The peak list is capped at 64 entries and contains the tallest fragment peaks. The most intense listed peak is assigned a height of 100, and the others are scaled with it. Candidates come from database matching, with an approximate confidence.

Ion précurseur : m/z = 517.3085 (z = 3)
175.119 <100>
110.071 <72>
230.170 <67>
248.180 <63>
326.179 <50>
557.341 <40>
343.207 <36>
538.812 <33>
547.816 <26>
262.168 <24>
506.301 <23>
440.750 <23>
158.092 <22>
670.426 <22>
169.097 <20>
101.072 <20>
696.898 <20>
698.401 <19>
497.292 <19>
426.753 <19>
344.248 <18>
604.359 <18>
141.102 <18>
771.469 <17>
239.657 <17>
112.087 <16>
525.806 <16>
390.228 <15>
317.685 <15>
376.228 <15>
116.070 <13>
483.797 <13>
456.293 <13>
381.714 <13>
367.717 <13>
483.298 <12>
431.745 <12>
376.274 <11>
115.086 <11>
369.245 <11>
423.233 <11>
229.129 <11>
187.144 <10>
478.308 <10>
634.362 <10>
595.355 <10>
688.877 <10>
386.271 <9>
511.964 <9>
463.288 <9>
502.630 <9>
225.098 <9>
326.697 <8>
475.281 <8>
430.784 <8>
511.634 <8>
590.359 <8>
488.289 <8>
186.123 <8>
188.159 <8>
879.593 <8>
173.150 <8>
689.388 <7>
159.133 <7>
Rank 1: [TMT6plex]-RHQQTITIPAR
Conf.: 0.99
Modified residues: a TMT 6/10/11-plex tag on the N-terminus
Molecular formula: C64[13C]4H117N22[15N]O18
Monoisotopic mass: 1548.9051 Da
Error: -1.0 ppm
Share of listed intensity explained: 66%
Protein match: Complement C3 (C3, Q2UVX4)
Position in protein: 880-890
Organism: Bos taurus
Neutral mass: 1548.904 Da
Residues the ladder does not order: P9-A10
Annotation:
175.119 <100> (y1)
110.071 <72> (immonium H)
230.170 <67> (tag ion)
248.180 <63> (n/a)
326.179 <50> (y3-17)
557.341 <40> (y5)
343.207 <36> (y3)
538.812 <33> (b7-18^2+)
547.816 <26> (b7^2+)
262.168 <24> (b2^2+)
506.301 <23> (b2-17)
440.750 <23> (b5^2+)
158.092 <22> (y1-17)
670.426 <22> (y6)
169.097 <20> (PA internal)
101.072 <20> (immonium Q)
696.898 <20> (n/a)
698.401 <19> (n/a)
497.292 <19> (b6^2+)
426.753 <19> (n/a)
344.248 <18> (n/a)
604.359 <18> (b8^2+)
141.102 <18> (PA-28 internal)
771.469 <17> (y7)
239.657 <17> (n/a)
112.087 <16> (immonium R-17)
525.806 <16> (n/a)
390.228 <15> (b4^2+)
317.685 <15> (b3-17^2+)
376.228 <15> (n/a)
116.070 <13> (n/a)
483.797 <13> (n/a)
456.293 <13> (y4)
381.714 <13> (b4-17^2+)
367.717 <13> (n/a)
483.298 <12> (n/a)
431.745 <12> (b5-18^2+)
376.274 <11> (n/a)
115.086 <11> (n/a)
369.245 <11> (n/a)
423.233 <11> (n/a)
229.129 <11> (y2-17)
187.144 <10> (n/a)
478.308 <10> (n/a)
634.362 <10> (b3-17)
595.355 <10> (b8-18^2+)
688.877 <10> (n/a)
386.271 <9> (b1)
511.964 <9> (parent-17^3+ M+1)
463.288 <9> (n/a)
502.630 <9> (n/a)
225.098 <9> (n/a)
326.697 <8> (n/a)
475.281 <8> (n/a)
430.784 <8> (n/a)
511.634 <8> (parent-17^3+)
590.359 <8> (n/a)
488.289 <8> (b6-18^2+)
186.123 <8> (n/a)
188.159 <8> (n/a)
879.593 <8> (n/a)
173.150 <8> (n/a)
689.388 <7> (n/a)
159.133 <7> (n/a)

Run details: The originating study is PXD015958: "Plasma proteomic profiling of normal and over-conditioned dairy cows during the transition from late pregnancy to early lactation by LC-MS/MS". Sampled organism(s): Bos taurus. The study asks how the plasma proteome of dairy cows changes during the transition from late pregnancy to early lactation, and whether it differs between over-conditioned (high body condition score) and normal cows. Plasma from 5 cows per group at days -49, +7 and +21 relative to calving was measured by TMT 10plex quantitative proteomics, with a pooled internal standard in each plex. Sample details: strain: Holstein; material: blood plasma. Digestion protease: trypsin. MS instrument: Q Exactive Plus.